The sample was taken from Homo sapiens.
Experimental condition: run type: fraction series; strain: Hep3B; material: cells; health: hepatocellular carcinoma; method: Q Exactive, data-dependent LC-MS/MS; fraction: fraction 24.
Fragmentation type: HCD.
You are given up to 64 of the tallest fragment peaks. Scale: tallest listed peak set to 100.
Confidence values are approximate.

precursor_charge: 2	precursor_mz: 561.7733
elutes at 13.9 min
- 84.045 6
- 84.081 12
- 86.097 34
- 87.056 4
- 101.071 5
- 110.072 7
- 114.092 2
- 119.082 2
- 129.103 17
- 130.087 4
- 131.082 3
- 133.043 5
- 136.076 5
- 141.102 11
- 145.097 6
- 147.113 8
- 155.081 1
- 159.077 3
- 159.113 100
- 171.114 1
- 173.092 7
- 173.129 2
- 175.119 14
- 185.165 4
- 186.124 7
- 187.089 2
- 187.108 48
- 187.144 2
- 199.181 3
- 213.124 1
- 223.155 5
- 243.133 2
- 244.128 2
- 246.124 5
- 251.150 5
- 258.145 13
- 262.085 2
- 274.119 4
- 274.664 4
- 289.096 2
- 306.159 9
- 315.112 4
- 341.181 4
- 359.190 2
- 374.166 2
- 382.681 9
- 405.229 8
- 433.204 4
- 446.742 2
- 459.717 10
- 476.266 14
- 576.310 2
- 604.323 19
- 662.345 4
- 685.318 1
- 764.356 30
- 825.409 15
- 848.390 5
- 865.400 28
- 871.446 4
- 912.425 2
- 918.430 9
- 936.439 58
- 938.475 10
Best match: SVATC(cam)QAVMR [99%]
PTMs: carbamidomethylation on C5
Elemental formula: C44H79N15O15S2
Annotation:
175.119: y1
306.159: y2
405.229: y3
476.266: y4
604.323: y5
764.356: y6
382.681: y6++
865.400: y7
433.204: y7++
936.439: y8
187.108: b2
258.145: b3
359.190: b4
374.166: y6-NH3++
918.430: y8-H2O
459.717: y8-H2O++
341.181: b4-H2O
159.113: a2
145.097: int(AT-CO)
155.081: int(AT-H2O)
171.114: int(VA)
173.092: int(AT)
262.085: int(TC(cam))
289.096: int(C(cam)Q)
84.045: immonium Q-NH3
101.071: immonium Q
133.043: immonium C(cam)